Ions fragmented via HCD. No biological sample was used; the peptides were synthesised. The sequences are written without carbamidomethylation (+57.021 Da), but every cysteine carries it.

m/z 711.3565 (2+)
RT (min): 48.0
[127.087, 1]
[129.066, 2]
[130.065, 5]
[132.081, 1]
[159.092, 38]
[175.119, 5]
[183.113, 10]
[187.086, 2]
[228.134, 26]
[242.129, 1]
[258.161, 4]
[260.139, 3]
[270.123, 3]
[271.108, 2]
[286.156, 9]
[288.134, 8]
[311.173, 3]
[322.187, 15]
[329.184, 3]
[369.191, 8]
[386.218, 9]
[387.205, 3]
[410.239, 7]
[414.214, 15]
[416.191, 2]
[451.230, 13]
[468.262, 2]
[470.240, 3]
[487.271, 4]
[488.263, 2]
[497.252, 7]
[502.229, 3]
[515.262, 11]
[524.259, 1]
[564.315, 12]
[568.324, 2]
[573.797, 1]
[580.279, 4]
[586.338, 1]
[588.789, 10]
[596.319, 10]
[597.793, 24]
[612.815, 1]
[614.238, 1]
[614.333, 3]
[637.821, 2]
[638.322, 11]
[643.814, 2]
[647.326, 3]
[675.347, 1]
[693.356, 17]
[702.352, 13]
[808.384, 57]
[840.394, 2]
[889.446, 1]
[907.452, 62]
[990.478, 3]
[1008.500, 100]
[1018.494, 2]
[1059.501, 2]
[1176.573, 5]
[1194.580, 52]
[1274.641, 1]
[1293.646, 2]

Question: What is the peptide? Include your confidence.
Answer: GAVWTVDELEFR, probability 99%

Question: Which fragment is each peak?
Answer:
mz,ion
175.119,y(1)
322.187,y(2)
451.230,y(3)
564.315,y(4)
693.356,y(5)
808.384,y(6)
907.452,y(7)
1008.500,y(8)
1194.580,y(9)
597.793,y(9)²⁺
1293.646,y(10)
647.326,y(10)²⁺
129.066,b(2)
228.134,b(3)
414.214,b(4)
515.262,b(5)
614.333,b(6)
675.347,y(5)-H2O
889.446,y(7)-H2O
1176.573,y(9)-H2O
588.789,y(9)-H2O²⁺
638.322,y(10)-H2O²⁺
497.252,b(5)-H2O
596.319,b(6)-H2O
840.394,b(8)-H2O
386.218,a(4)
586.338,a(6)
702.352,p-H2O²⁺
258.161,VW-CO internal
260.139,WT-CO internal
270.123,WT-H2O internal
286.156,VW internal
288.134,WT internal
369.191,VWT-H2O internal
387.205,VWT internal
502.229,WTVD internal
159.092,immonium W

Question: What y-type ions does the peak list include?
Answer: y1, y2, y3, y4, y5, y6, y7, y8, y9 and y10.

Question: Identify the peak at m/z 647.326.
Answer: Peak at m/z 647.326, assigned y(10)²⁺: the last 10 residues (VWTVDELEFR), charge 2+.